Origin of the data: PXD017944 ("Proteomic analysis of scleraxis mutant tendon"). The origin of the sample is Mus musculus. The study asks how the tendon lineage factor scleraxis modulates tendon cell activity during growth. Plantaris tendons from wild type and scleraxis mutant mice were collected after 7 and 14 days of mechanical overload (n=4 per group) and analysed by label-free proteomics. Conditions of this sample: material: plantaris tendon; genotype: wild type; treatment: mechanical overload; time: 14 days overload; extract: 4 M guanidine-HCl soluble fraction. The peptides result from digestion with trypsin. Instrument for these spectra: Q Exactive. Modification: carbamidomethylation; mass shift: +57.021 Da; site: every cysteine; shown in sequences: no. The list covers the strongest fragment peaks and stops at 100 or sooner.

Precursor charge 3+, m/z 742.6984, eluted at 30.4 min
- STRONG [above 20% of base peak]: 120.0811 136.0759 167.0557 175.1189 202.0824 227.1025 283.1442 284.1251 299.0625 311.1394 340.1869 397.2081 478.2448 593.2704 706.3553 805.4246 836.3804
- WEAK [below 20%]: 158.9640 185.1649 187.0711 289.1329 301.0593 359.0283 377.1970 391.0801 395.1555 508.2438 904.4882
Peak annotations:
175.1189 → y1
377.1970 → y3
478.2448 → y4
593.2704 → y5
706.3553 → y6
805.4246 → y7
904.4882 → y8
311.1394 → b2
836.3804 → b7
289.1329 → y2-17
283.1442 → a2
187.0711 → internal EG
202.0824 → internal SN
227.1025 → internal PE
284.1251 → internal EGP
340.1869 → internal PEL
397.2081 → internal GPEL
120.0811 → imm. F
136.0759 → imm. Y
Call: FYEGPELVADSNVVLDTAMR, probability 90%
Calculated monoisotopic mass: 2225.0674 Da
Explained intensity: 82%
Bonds covered: 9 of 19
Protein match: Cartilage oligomeric matrix protein (Comp, Q9R0G6)
Neutral mass: 2225.073 Da